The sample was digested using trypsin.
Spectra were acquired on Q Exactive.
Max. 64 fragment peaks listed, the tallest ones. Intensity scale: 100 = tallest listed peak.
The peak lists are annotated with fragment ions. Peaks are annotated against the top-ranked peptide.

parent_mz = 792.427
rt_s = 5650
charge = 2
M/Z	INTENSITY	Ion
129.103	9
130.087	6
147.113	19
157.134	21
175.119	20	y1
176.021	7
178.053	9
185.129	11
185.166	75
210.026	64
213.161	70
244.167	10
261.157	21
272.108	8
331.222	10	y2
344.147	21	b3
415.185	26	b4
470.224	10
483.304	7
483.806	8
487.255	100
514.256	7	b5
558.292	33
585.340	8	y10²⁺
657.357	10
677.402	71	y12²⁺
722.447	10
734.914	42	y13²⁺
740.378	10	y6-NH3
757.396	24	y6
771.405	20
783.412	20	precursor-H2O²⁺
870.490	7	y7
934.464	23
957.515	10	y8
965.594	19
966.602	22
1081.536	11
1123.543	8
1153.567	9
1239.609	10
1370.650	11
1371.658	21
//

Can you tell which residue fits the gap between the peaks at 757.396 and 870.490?
With a residue mass of 113.084, leucine or isoleucine (L/I) matches the gap of 113.094.

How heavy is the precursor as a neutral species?
M = (m/z − 1.00728) × 2 = 1582.839 Da.

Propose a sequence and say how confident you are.
DDLAVLSIPEAERR
Certainty: confident, 99%

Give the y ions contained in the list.
y1, y2, y6, y7, y8, y10, y12 and y13.

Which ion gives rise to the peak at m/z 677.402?
For m/z 677.402, the assignment is y12²⁺: the last 12 residues (LAVLSIPEAERR), charge 2+.

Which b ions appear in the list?
b3, b4 and b5.

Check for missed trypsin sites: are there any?
Number missed: 1, directly after R13.